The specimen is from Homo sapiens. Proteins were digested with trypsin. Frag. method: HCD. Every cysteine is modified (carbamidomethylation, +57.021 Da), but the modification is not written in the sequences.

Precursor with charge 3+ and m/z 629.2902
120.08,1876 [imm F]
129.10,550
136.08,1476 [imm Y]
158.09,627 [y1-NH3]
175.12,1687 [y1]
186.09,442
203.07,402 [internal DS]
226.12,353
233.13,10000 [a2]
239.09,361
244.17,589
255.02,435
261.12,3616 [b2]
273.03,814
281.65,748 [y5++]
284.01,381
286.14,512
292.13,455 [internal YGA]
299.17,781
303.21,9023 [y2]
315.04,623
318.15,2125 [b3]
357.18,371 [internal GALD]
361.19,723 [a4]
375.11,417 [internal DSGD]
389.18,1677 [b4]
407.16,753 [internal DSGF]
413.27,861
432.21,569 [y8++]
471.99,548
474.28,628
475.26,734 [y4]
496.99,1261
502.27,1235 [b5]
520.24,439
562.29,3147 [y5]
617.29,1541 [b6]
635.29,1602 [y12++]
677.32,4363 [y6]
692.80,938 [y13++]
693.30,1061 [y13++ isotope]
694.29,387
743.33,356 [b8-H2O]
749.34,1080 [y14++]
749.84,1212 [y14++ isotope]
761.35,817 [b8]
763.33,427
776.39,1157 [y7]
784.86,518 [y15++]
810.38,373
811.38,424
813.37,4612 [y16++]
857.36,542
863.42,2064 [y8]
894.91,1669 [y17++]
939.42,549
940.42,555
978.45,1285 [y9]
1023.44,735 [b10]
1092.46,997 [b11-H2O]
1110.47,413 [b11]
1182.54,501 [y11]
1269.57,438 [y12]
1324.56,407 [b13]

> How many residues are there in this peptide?
It contains 18 residues.

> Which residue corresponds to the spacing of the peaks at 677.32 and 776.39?
Gap: 99.07 | Match: valine (V) | Residue mass: 99.07

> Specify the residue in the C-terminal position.
Arginine, R.

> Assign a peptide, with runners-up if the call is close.
- PYGALDSGFN[Deamidated]SVDSGDKR | very strong, 99%

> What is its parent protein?
DISP complex protein LRCH3 (LRCH3, Q96II8), residues 305 to 322.

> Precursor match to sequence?
Theoretical m/z 629.2903; mass error -0.1 ppm.

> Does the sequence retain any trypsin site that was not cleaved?
1, located after K17.